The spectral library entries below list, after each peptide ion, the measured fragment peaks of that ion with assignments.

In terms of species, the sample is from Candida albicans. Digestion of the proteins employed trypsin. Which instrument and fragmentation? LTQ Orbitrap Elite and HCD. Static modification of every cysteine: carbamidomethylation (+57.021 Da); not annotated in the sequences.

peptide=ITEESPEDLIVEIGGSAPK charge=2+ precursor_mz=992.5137
102.0557 <140> (Imm-E)
110.0723 <37>
120.0816 <59>
129.1031 <112> (y1-H2O)
130.0869 <44> (y1-NH3)
136.0764 <58>
142.1236 <98>
147.1133 <75> (y1)
158.3123 <51>
171.1137 <40> (int. IG)
173.1296 <55>
175.1197 <52>
185.0934 <57> (int. SP)
187.1452 <260> (a2)
197.1296 <529> (b2-H2O)
199.0726 <65> (int. ES-H2O)
199.1086 <57> (int. PE-CO)
203.1041 <153> (int. TE-CO)
213.0883 <161> (int. TE-H2O)
215.1402 <361> (b2)
217.0825 <83> (int. ES)
226.1561 <94> (y2-H2O)
227.1038 <153> (int. PE)
229.1193 <44> (int. DL)
231.0987 <412> (int. TE)
239.1401 <39>
241.0831 <119> (int. EE-H2O)
243.1346 <71> (int. EI)
244.1668 <537> (y2)
259.0935 <234> (int. EE)
284.1618 <57>
295.1413 <38>
300.1209 <40>
302.1720 <38>
310.1046 <51>
312.1562 <41>
314.1365 <41> (int. ESP)
315.2045 <151> (y3)
326.1729 <442> (b3-H2O)
328.1158 <187> (int. EES-H2O)
342.1315 <471> (int. PED)
342.1984 <86>
344.1834 <105> (b3)
346.1260 <210> (int. EES)
360.1421 <260> (int. TEE)
372.1791 <51>
395.1946 <54>
402.2371 <52> (y4)
413.2047 <83>
427.2226 <83>
429.1624 <318> (int. SPED)
431.2153 <39>
445.2358 <64>
447.1744 <215> (int. TEES)
455.2167 <380> (b4-H2O)
459.2609 <125> (y5)
473.2265 <151> (b4)
497.2291 <59>
514.2556 <80>
515.2429 <85>
516.2814 <577> (y6)
524.2384 <91>
529.2916 <81>
532.2660 <62> (a5)
540.1977 <42>
540.3047 <47>
542.2490 <223> (b5-H2O)
560.2588 <101> (b5)
568.3013 <201> (int. PEDLI)
596.3080 <39>
629.3651 <364> (y7)
655.3348 <76>
667.3721 <110> (int. PEDLIV)
712.8890 <150> (y14^2+)
740.3972 <56> (y8-H2O)
754.3936 <37>
756.3933 <45>
758.4084 <495> (y8)
796.4153 <109>
857.4781 <663> (y9)
883.4047 <48>
901.3801 <70> (b8)
909.4854 <45>
970.5624 <408> (y10)
996.4764 <50>
1014.4731 <79> (b9)
1083.6492 <181> (y11)
1163.6012 <60>
1186.5828 <57>
1198.6672 <161> (y12)
1317.5867 <39>
1327.7163 <80> (y13)
1424.7728 <999> (y14)
1511.8031 <257> (y15)
1512.8080 <261> (y15 iso1)
1601.7893 <39>
1640.8495 <62> (y16)
1641.8524 <77> (y16 iso1)
1642.8290 <46>
1769.8591 <47>
Conf.: very high, 99%

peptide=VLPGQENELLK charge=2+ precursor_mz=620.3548
101.0719 <250> (Imm-Q)
102.0559 <126> (Imm-E)
110.0722 <894>
112.0879 <76>
120.0816 <672>
122.0721 <130>
127.0875 <172>
129.1031 <999> (y1-H2O)
130.0871 <326> (y1-NH3)
136.0765 <544>
147.1136 <752> (y1)
155.0824 <203>
157.0981 <92>
158.0932 <129>
159.0928 <134>
159.1133 <82>
169.0980 <86>
169.1345 <148>
171.0776 <79>
171.1140 <96>
173.1294 <175>
175.1200 <761>
185.1660 <555> (a2)
186.0882 <86>
186.1245 <165>
187.1089 <166>
187.1451 <260>
197.0933 <115>
197.1293 <121>
197.1655 <91>
199.1084 <116>
199.1449 <91>
201.1249 <188>
204.1352 <78>
213.1608 <249> (b2)
214.1198 <281>
215.1043 <166>
215.1403 <184>
225.0997 <85>
225.1609 <124>
226.1206 <132>
228.1353 <91>
233.1661 <132>
234.1251 <165>
235.1569 <233>
237.1386 <83>
240.1360 <78>
243.1463 <90>
244.1308 <236>
244.1673 <537>
246.1578 <137>
255.1465 <265>
260.1986 <166> (y2)
261.1606 <146>
263.1046 <127>
263.1513 <204>
272.1735 <179>
283.1419 <154>
294.1827 <333>
306.1844 <105>
308.1971 <102>
310.1789 <83>
312.1353 <100>
322.1171 <87>
326.2102 <86>
328.1633 <174>
329.2213 <120>
343.1721 <107>
357.2159 <109>
375.2061 <109>
391.2245 <174>
392.2050 <97>
395.2321 <103>
407.2327 <118>
408.2272 <326>
412.1849 <75>
430.2803 <184>
464.2345 <89>
514.2776 <741> (y9^2+)
545.3082 <181>
603.3305 <143>
604.3118 <113>
616.3717 <80> (y5)
644.3772 <205>
655.2727 <98>
745.4091 <123> (y6)
768.3548 <91>
781.4369 <403>
818.4402 <91>
820.4857 <362>
824.4160 <103>
861.4484 <75>
873.4710 <87> (y7)
880.5095 <141>
911.4448 <363>
917.4550 <83>
930.4943 <300> (y8)
990.4994 <86>
1024.5212 <187>
1027.5465 <338> (y9)
Conf.: very high, 99%

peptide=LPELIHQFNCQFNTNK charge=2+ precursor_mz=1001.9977
101.0719 <340> (Imm-Q)
102.0562 <123> (Imm-E)
110.0724 <333> (Imm-H)
120.0818 <769> (Imm-F)
129.1032 <564> (y1-H2O)
130.0873 <301> (y1-NH3)
133.0442 <117> (Imm-C(cam))
136.0770 <357>
143.1189 <119>
147.1137 <396> (y1)
159.0928 <133>
171.0785 <123>
171.1137 <148>
175.1193 <276>
183.1507 <232> (a2)
186.0890 <111>
197.1305 <122>
211.1461 <208> (b2)
215.1409 <149>
216.0999 <195>
226.1209 <185>
227.1044 <269>
228.1359 <121>
242.1521 <142>
243.1113 <259>
244.1324 <127> (y2-NH3)
260.1988 <124>
261.1270 <196>
261.1587 <276> (y2)
280.1145 <112>
289.0996 <156>
299.1759 <191>
308.1100 <196>
311.1757 <125>
317.1118 <116>
320.1585 <121>
333.1964 <162>
340.1889 <712> (b3)
343.1653 <160>
354.1449 <120>
362.2084 <214> (y3)
373.1953 <208>
374.2096 <266>
374.2488 <129>
385.1972 <181>
403.1492 <127>
403.2075 <217>
407.1774 <191>
425.2831 <179>
431.1899 <305>
442.2299 <124>
446.1563 <169>
448.2232 <121>
453.2732 <448> (b4)
476.2518 <159> (y4)
487.3310 <241>
498.2846 <217>
500.2412 <158>
516.2929 <114>
541.3118 <126>
560.2891 <110>
566.3583 <149> (b5)
591.2266 <154>
593.2268 <235>
594.2253 <472>
613.3318 <108>
672.3752 <124>
703.4183 <182> (b6)
706.3979 <543>
719.3287 <108> (y11^2+)
726.4037 <108>
738.2915 <129>
782.3657 <106>
831.4738 <119> (b7)
832.4926 <107>
903.9405 <119>
904.4470 <174>
945.4530 <283> (y15^2+)
993.4957 <221> (precursor-NH3^2+)
1004.5618 <999>
1008.9851 <181>
1027.5912 <157>
1172.5271 <180> (y9)
1191.6198 <191>
1192.6022 <137>
1256.7311 <126>
1277.6886 <385>
1288.5819 <229>
1300.5841 <216> (y10)
1390.7804 <140>
1392.6812 <131>
1420.6261 <106> (y11-NH3)
1435.7665 <122>
1437.6366 <297> (y11)
1444.6688 <227>
1445.6770 <275>
1461.8076 <132>
1515.7080 <225>
1562.8508 <212>
1628.7771 <120>
Conf.: very high, 99%

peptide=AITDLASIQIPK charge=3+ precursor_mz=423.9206
101.0718 <158> (Imm-Q)
101.1082 <28> (Imm-K)
102.0559 <26>
103.0550 <26>
110.0722 <43>
114.0924 <42>
116.0713 <26>
120.0816 <826>
121.0657 <28>
128.1079 <34>
129.0667 <90>
129.1031 <251> (y1-H2O)
130.0658 <26>
130.0871 <145> (y1-NH3)
132.0816 <35>
136.0766 <82>
141.1030 <31>
143.1185 <49>
145.0978 <44>
147.1136 <316> (y1)
155.1192 <31>
157.1344 <834> (a2)
158.0926 <33>
159.0775 <26>
159.0925 <153>
159.1136 <233>
169.1347 <27>
170.0605 <36>
171.0771 <88>
173.1295 <626>
175.1200 <164>
183.1503 <38>
185.1295 <359> (b2)
187.1085 <48>
189.0882 <109>
196.1458 <63>
197.1300 <94>
199.0721 <27>
199.1812 <32>
201.1245 <272>
211.1454 <34>
214.1560 <111>
215.1400 <79>
217.0829 <245>
224.1407 <53>
225.1240 <30>
225.1977 <41>
226.1559 <146> (y2-H2O)
229.1185 <44>
233.1660 <340>
239.2126 <25>
242.1513 <180>
243.1353 <98>
244.1668 <999> (y2)
253.1929 <37>
254.1514 <57>
257.1623 <56>
258.1458 <28>
260.1991 <68>
261.1611 <48>
274.1874 <42>
284.1621 <27>
286.1764 <32> (b3)
287.6454 <33>
300.1537 <40>
302.1729 <26>
312.1569 <45>
318.1283 <32>
329.1836 <268> (int. SIQ)
330.1646 <163>
355.1993 <29>
357.2513 <120> (y3)
383.1940 <82> (b4-H2O)
388.2024 <27>
390.2035 <68>
400.2224 <45> (int. ASIQ)
401.2053 <251> (b4)
405.2298 <150>
407.2680 <58>
442.2686 <31> (int. SIQI)
467.3013 <63> (y4-H2O)
468.2856 <133> (y4-NH3)
469.2805 <42>
470.2268 <49>
472.2433 <39>
485.3109 <121> (y4)
486.3008 <56>
495.2960 <36>
496.2821 <31> (b5-H2O)
513.3069 <27>
514.2920 <49> (b5)
536.3129 <58>
574.2838 <37>
591.3108 <612>
598.3965 <54> (y5)
649.3956 <145>
685.4307 <134> (y6)
704.3953 <118>
756.4652 <62> (y7)
838.4749 <34>
Conf.: very high, 99%

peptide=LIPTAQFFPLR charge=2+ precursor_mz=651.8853
101.0719 <174> (Imm-Q)
102.0559 <199>
104.0537 <110>
110.0722 <220>
120.0817 <999> (Imm-F)
129.0666 <94>
129.1031 <275>
130.0509 <72>
130.0871 <171>
136.0765 <464>
141.0667 <112>
143.1184 <77>
144.0816 <262>
147.1136 <249>
155.0822 <115>
157.1348 <94>
158.0932 <220> (y1-NH3)
159.0772 <114>
159.0927 <165>
169.0981 <109>
171.0926 <151>
171.1137 <300>
173.0929 <77>
173.1295 <176>
175.0722 <80>
175.1202 <396> (y1)
181.0980 <170>
183.1142 <108>
183.1500 <160>
185.1290 <65>
197.1296 <96>
199.1089 <217>
199.1818 <508> (a2)
200.1408 <119>
201.1244 <154>
203.0675 <103>
211.1454 <153>
215.1403 <237>
216.0985 <71>
217.1350 <588>
224.1037 <67>
227.1765 <137> (b2)
228.1356 <199>
229.1193 <77>
240.0996 <69>
242.1507 <68>
243.1351 <74>
244.0939 <90>
245.1299 <393>
249.1239 <69>
252.1348 <111> (int. PTA-H2O)
258.1464 <72>
260.1075 <80>
263.1408 <90>
268.1681 <71>
269.1259 <101>
270.1106 <64>
270.1472 <101> (int. PTA)
277.1196 <77>
294.1823 <77>
298.1419 <112>
303.1794 <80>
310.1791 <68>
333.1908 <132>
368.2312 <76> (y3-NH3)
374.1731 <291>
382.2122 <62>
385.2580 <141> (y3)
392.1990 <83> (int. FFP)
398.2061 <113> (int. PTAQ)
462.2333 <94>
473.2417 <114>
487.2641 <64>
489.2572 <104>
524.2791 <73>
532.3278 <125> (y4)
538.8013 <259> (y9^2+)
575.3196 <175>
588.3272 <140>
597.8156 <201>
654.3504 <67>
661.3356 <71>
679.3972 <232> (y5)
703.3572 <215>
722.3881 <495>
807.4543 <150> (y6)
821.4570 <340>
847.4329 <85>
852.3856 <67>
878.4938 <360> (y7)
889.4366 <173>
950.4999 <565>
960.5181 <78>
979.5419 <240> (y8)
1036.5028 <124>
1066.6228 <64>
1076.5958 <397> (y9)
1097.5697 <577>
1107.5870 <76>
1194.6272 <161>
Conf.: very high, 99%